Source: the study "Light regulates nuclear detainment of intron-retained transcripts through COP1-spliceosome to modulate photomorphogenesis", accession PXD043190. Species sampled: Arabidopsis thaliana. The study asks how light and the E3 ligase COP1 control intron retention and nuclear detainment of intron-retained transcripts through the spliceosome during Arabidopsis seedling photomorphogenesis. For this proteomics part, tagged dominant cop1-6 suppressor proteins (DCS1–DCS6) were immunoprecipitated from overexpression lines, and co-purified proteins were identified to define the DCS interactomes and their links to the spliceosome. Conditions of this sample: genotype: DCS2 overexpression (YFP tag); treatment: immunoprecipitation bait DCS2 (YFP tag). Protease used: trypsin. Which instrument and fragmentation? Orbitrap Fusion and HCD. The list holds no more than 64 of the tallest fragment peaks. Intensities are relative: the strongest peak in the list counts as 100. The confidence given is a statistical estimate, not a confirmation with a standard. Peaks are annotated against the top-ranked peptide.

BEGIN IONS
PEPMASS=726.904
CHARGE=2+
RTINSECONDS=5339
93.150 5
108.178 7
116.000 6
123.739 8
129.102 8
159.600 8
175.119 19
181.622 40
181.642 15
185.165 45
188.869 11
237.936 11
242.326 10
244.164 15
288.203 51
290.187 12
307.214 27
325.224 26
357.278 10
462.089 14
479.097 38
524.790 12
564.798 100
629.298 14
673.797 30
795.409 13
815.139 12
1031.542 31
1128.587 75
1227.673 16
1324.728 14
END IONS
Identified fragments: y1 at 175.119; b3-H2O at 307.214; b3 at 325.224; y9 2+ at 564.798; y8 at 1031.542; y9 at 1128.587; y10 at 1227.673; y11 at 1324.728
Peptide: KPVPPIWSEIMR
Confidence: 90%
Chemical formula: C68H109N17O16S | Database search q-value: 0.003 | Observed mass: 1451.793 Da | Stretches of unproven order: P5-M11